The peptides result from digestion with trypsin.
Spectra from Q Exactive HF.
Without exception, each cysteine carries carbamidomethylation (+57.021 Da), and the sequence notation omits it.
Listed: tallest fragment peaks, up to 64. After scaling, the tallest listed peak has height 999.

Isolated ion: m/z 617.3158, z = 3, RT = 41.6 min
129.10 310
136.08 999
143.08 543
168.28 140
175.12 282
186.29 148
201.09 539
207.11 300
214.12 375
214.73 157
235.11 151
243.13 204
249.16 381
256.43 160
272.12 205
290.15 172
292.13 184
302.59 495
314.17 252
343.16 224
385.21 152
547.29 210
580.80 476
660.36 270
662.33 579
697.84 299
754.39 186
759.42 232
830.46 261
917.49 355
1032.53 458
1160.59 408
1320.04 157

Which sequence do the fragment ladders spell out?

The 3+ precursor at m/z 617.3158 corresponds to a neutral mass of 1848.926 Da.

Series: y; read from: C-terminus; start: water plus a proton (19.018):
y1 175.12: +156.10 = R
y2 290.15: +115.03 = D
y4 547.29: +257.14 = a gap that may be E + K, or R + T (this step gives no order)
y5 660.36: +113.07 = L/I
y6 759.42: +99.06 = V
y7 830.46: +71.04 = A
y8 917.49: +87.03 = S
y9 1032.53: +115.04 = D
y? 1160.59: +128.06 = a gap that may be Q, or A + G (this step gives no order)
Remaining mass between the last y ion and MH+: 689.34 = a gap that this step does not resolve

b ions: N-terminus first, starting mass one proton (1.007):
b2 143.08: +142.07 = maybe A + A
b3 214.12: +71.04 = A
b4 343.16: +129.04 = E

Across the two ladders, b 343.16 to the complement of y 1160.59: 347.19 = a gap that this step does not resolve

Partial sequence: (142.07 Da)AE(347.19 Da)(128.06 Da)DSAVL(257.14 Da)DR. Each L may be isoleucine.

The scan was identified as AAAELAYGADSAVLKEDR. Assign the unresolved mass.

AA weighs 142.074, for the gap of 142.07.
LAY weighs 347.185, for the gap of 347.19.
GA weighs 128.059, for the gap of 128.06.
KE weighs 257.138, for the gap of 257.14.
Total: 1848.922 Da calculated, 1848.926 Da from the precursor.

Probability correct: 0.99
Fragment ions: y1+ 175.12, y2+ 290.15, y4+ 547.29, y5+ 660.36, y6+ 759.42, y7+ 830.46, y8+ 917.49, y9+ 1032.53, y11+ 1160.59, y11++ 580.80, y12++ 662.33, y13++ 697.84, y14++ 754.39, b2+ 143.08, b3+ 214.12, b4+ 343.16, internal AE 201.09, internal AY-CO 207.11, internal AY 235.11, internal EL 243.13, internal AAE 272.12, internal AYG 292.13, internal AEL 314.17, internal AAEL 385.21, Imm-Y 136.08